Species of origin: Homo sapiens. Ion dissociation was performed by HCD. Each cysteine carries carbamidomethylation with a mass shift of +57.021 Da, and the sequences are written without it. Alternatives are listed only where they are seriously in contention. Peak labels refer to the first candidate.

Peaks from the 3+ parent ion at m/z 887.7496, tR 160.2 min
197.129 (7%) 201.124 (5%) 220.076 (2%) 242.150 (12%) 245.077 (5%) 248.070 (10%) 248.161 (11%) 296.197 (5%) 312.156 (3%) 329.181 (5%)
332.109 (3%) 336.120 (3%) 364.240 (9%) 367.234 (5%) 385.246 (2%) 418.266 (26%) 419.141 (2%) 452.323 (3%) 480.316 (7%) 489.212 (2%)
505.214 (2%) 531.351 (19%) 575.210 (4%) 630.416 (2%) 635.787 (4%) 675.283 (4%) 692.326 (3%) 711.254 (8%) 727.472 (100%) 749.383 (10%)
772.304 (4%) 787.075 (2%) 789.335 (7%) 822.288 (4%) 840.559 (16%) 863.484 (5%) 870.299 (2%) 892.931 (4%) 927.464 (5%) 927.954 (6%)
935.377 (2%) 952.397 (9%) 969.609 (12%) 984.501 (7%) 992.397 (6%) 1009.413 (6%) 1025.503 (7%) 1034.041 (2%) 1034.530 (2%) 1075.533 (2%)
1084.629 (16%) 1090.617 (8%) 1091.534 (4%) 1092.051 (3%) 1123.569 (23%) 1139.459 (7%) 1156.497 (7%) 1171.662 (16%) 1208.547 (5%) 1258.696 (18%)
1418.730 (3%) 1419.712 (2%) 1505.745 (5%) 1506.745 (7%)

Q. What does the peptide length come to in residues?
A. Residues: 23.

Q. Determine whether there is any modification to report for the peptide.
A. No.

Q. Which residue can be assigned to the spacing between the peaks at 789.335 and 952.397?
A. The interval measures 163.062 and matches tyrosine (Y), residue mass 163.063.

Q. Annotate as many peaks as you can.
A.
y2: 248.161
y4: 418.266
y5: 531.351
y6: 630.416
y7: 727.472
y7²⁺: 364.240
y8: 840.559
y9: 969.609
y10: 1084.629
y11: 1171.662
y12: 1258.696
y13: 1418.730
y14: 1505.745
b2: 242.150
b3: 329.181
b4: 489.212
b5: 675.283
b6: 789.335
b7: 952.397
b8: 1009.413
b9: 1156.497
y4-NH3²⁺: 201.124
y17-H2O²⁺: 927.954
b3-NH3: 312.156
b6-NH3: 772.304
b7-NH3: 935.377
b8-NH3: 992.397
b9-NH3: 1139.459
int PV: 197.129
int SC-CO: 220.076
int DE: 245.077
int SC: 248.070
int SDE: 332.109
int PVLG: 367.234
int LGLT: 385.246
int SSDE: 419.141
int PVLGL: 480.316
y14 13C: 1506.745

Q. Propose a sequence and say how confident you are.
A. IQSCWNYGFSCSSDELPVLGLTK
P(correct): 0.99